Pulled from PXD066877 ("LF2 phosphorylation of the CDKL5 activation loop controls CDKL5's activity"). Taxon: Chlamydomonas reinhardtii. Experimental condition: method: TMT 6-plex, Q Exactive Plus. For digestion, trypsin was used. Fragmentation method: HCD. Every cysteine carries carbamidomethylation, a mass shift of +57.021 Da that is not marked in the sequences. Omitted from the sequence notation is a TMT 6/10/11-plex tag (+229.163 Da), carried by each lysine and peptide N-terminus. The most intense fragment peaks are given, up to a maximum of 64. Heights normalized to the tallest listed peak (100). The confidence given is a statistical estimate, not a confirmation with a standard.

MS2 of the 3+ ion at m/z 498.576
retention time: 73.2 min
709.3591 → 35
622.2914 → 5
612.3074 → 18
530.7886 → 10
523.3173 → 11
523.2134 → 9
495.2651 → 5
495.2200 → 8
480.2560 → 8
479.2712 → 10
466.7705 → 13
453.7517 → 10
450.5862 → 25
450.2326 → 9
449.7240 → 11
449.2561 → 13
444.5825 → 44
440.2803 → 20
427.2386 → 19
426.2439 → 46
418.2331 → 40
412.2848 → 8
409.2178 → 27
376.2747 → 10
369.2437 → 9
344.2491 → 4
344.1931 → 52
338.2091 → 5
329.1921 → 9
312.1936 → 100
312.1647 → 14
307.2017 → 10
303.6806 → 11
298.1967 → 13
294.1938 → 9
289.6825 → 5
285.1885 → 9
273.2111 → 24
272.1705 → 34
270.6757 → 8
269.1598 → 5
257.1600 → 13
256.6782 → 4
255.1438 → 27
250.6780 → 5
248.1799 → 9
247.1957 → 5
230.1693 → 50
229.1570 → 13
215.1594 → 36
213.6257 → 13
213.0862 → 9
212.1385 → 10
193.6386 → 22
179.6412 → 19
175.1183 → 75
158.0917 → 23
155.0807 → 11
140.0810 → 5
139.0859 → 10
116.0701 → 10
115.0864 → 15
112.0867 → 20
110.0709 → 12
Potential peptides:
1. RAM[+15.9949]T[+79.9663]PDAPGPR (very high)
Molecular formula: C56[13C]4H102N18[15N]O21PS
Calculated mass: 1492.7061 Da
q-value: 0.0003
Protein match: TOG domain-containing protein (CHLRE_10g444400v5, A0A2K3DAQ4)
Position in protein: 42-52
Precursor neutral mass: 1492.706 Da
Marked peaks: y1 = 175.12; y2 = 272.17; y3 = 329.19; y4 = 426.24; y4 2+ = 213.63; y6 = 612.31; y7 = 709.36; b1 2+ = 193.64; b2 2+ = 229.16; y1-NH3 = 158.09; y2-NH3 = 255.14; y3-NH3 = 312.16; y4-NH3 = 409.22; y5-NH3 = 480.26; b2-NH3 = 440.28; b4-H3PO4 2+ = 344.19; b6-H3PO4 2+ = 450.23; imm. R-NH3 = 112.09; intact tag = 230.17